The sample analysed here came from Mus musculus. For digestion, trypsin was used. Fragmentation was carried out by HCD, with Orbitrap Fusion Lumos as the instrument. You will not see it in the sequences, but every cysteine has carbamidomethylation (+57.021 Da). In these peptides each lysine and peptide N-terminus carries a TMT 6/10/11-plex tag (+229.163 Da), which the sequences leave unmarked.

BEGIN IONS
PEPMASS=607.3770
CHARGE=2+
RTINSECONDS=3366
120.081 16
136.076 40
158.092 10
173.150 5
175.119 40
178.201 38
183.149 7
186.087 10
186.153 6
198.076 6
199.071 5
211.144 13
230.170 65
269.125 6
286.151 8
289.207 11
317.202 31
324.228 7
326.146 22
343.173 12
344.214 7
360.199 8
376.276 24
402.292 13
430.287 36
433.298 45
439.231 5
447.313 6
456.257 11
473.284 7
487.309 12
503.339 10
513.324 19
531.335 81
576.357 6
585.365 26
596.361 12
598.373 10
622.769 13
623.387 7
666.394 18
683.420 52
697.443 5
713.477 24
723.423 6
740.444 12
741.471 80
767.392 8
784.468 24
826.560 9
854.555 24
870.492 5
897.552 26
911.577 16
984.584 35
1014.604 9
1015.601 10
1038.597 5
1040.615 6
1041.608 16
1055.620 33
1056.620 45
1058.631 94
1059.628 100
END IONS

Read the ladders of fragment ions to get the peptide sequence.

The precursor at m/z 607.3770 with charge 2+ has a neutral mass of 1212.739 Da.

Reading from the C-terminal end, the y series starts at water plus a proton (19.018):
y1 175.119: +156.101 = R
y3 360.199: +185.080 = perhaps A + N, or G + Q (order unknown)
y4 473.284: +113.085 = L/I
y6 683.420: +210.136 = perhaps L/I + P (order unknown)
y7 784.468: +101.048 = T
y8 897.552: +113.084 = L/I
Subtracting the last y ion from MH+: 316.19 = S with the terminal +229.16

b ladder, starting at 1.007 for a proton, read from the N-terminus:
b1 317.202: +316.195 = S with the terminal +229.16
b2 430.287: +113.085 = L/I
b3 531.335: +101.048 = T
b5 741.471: +210.136 = perhaps L/I + P (order unknown)
b6 854.555: +113.084 = L/I
b7 911.577: +57.022 = G
(MH+ - H2O) less the final b ion: 284.16 = perhaps Q + R (order unknown)

The complement of y 175.119 lies 128.06 from b 911.577: Q

Putting the steps together: SLT(210.136 Da)LGQR. This is not a full sequence. L is written for L/I.

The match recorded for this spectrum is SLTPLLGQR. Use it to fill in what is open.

210.136: PL, 210.137 by calculation
Calculated mass 1212.739 Da; observed 1212.739 Da.

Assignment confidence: near certain
Fragment assignments: 158.092 = y1-NH3; 175.119 = y1; 230.170 = tag ion; 286.151 = y2-NH3; 289.207 = a1; 317.202 = b1; 324.228 = int. PLL; 343.173 = y3-NH3; 360.199 = y3; 402.292 = a2; 430.287 = b2; 456.257 = y4-NH3; 473.284 = y4; 503.339 = a3; 513.324 = b3-H2O; 531.335 = b3; 598.373 = prec-H2O^2; 666.394 = y6-NH3; 683.420 = y6; 713.477 = a5; 741.471 = b5; 784.468 = y7; 826.560 = a6; 854.555 = b6; 897.552 = y8; 911.577 = b7